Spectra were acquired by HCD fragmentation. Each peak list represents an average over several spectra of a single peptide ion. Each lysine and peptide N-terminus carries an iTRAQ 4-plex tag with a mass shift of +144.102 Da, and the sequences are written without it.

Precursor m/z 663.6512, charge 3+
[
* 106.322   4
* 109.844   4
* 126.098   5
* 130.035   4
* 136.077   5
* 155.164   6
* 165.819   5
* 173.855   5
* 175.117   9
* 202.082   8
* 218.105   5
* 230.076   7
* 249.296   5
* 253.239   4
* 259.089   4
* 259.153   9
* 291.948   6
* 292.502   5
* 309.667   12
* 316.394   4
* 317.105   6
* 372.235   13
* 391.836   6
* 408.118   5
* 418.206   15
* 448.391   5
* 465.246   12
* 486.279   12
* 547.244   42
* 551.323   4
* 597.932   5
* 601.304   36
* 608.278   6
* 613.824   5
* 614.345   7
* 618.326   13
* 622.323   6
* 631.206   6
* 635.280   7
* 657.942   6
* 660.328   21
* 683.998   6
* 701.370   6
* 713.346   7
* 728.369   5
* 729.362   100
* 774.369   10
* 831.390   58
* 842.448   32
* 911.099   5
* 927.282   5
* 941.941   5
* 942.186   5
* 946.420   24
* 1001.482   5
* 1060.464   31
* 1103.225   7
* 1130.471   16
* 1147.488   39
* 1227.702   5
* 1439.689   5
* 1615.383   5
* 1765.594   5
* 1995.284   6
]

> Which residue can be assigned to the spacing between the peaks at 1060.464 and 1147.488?
The residue matching the gap of 87.024 is serine (S), residue mass 87.032.

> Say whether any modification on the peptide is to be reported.
The answer is no.

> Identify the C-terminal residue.
R, that is, arginine.

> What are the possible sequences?
NINDQISNDGNIENER
Confidence: secure, 99%

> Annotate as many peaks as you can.
y1 (175.12), internal-SN (202.08), internal-ND (230.08), b1 (259.15), internal-SND (317.11), b2 (372.24), y3 (418.21), b3 (486.28), y4 (547.24), b4 (601.30), y5 (660.33), a5 (701.37), b5 (729.36), y6 (774.37), y7 (831.39), b6 (842.45), y8 (946.42), y9 (1060.46), y10-NH3 (1130.47), y10 (1147.49)

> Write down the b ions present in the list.
b1, b2, b3, b4, b5 and b6.

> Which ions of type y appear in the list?
y1, y3, y4, y5, y6, y7, y8, y9 and y10.

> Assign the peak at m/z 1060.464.
m/z 1060.464 is y9: the last 9 residues (NDGNIENER), charge 1+.